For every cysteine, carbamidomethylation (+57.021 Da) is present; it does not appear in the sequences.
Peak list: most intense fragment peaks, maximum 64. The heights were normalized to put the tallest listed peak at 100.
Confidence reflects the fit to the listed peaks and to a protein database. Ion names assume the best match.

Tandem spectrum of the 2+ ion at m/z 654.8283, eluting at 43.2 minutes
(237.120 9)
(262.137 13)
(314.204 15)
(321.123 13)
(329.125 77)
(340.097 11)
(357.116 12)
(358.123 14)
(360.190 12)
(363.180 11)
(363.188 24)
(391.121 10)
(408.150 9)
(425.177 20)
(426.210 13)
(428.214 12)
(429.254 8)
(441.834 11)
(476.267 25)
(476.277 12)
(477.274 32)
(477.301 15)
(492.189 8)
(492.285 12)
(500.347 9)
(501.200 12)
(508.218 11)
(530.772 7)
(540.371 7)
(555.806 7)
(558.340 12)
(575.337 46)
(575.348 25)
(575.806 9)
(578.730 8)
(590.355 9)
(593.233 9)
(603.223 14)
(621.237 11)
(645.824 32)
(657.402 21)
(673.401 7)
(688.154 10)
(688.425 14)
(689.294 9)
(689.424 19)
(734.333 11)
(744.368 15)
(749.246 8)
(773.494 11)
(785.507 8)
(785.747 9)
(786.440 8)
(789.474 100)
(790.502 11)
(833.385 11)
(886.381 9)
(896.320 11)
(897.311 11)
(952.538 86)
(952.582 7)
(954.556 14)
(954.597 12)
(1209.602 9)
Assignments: y2 = 262.137; y3 = 363.188; y4 = 476.267; y5 = 575.337; y6 = 688.425; y7 = 789.474; y8 = 952.538; b2 = 357.116; b4 = 621.237; b6 = 833.385; b4-H2O = 603.223; a2 = 329.125; a3 = 492.189; prec-H2O++ = 645.824; internal YTLV = 477.274
ID: Y(+79.97)LYTLVITDK
Est. probability: 0.99
Calculated monoisotopic mass: 1307.6414 Da; Precursor mass error: +0.5 ppm; Matched intensity: 48%; Backbone bonds with an ion: 7 of 9; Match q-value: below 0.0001; Protein match: Large ribosomal subunit protein eL38 (RPL38, P63173); Position in protein: 41-50; Protein's organism: Homo sapiens

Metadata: organism=Homo sapiens. The proteins were cleaved with trypsin.